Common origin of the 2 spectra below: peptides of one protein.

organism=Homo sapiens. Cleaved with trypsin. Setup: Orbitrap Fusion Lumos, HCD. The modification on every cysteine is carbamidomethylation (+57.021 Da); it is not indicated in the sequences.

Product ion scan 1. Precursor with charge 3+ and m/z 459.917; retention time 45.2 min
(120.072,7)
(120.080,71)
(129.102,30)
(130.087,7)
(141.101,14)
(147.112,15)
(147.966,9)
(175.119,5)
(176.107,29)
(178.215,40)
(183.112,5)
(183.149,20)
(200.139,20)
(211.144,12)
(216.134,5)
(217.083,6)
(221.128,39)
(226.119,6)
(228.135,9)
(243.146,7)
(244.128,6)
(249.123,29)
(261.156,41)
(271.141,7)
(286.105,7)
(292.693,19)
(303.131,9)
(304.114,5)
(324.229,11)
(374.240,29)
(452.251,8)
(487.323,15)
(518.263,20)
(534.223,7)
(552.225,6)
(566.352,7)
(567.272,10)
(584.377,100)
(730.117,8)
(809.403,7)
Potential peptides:
1. FTSDTK[GG]PIINK, 99%
Peak identities:
- imm F, 120.080
- y1-H2O, 129.102
- y1-NH3, 130.087
- y1, 147.112
- int. PI-CO, 183.149
- int. IN-CO, 200.139
- int. PI, 211.144
- int. DT, 217.083
- a2, 221.128
- int. IN, 228.135
- y2-H2O, 243.146
- y2-NH3, 244.128
- b2, 249.123
- y2, 261.156
- int. TSD-H2O, 286.105
- y5(2+), 292.693
- int. TSD, 304.114
- int. PII, 324.229
- y3, 374.240
- y4, 487.323
- b5-H2O, 534.223
- b5, 552.225
- y5, 584.377

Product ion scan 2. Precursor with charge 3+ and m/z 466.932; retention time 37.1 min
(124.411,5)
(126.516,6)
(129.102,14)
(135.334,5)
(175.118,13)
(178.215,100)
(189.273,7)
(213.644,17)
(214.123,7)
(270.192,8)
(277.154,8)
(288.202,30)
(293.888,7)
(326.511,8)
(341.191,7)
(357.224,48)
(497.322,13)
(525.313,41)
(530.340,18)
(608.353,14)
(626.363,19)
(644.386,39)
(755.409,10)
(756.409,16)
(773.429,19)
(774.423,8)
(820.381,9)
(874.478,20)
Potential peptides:
1. RLSPATENK[GG]LR, 99%
Peak identities:
- y1, 175.118
- b2, 270.192
- y2, 288.202
- b3, 357.224
- a5, 497.322
- b5, 525.313
- y3, 530.340
- b6-H2O, 608.353
- b6, 626.363
- y4, 644.386
- b7, 755.409
- y5-NH3, 756.409
- y5, 773.429
- y6, 874.478

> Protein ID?
Nuclear pore complex protein Nup93 (NUP93, Q8N1F7).

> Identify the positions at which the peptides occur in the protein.
RLSPATENKLR (362-372), FTSDTKPIINK (601-611).

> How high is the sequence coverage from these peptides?
Coverage by residue: 22 of 819 (3%).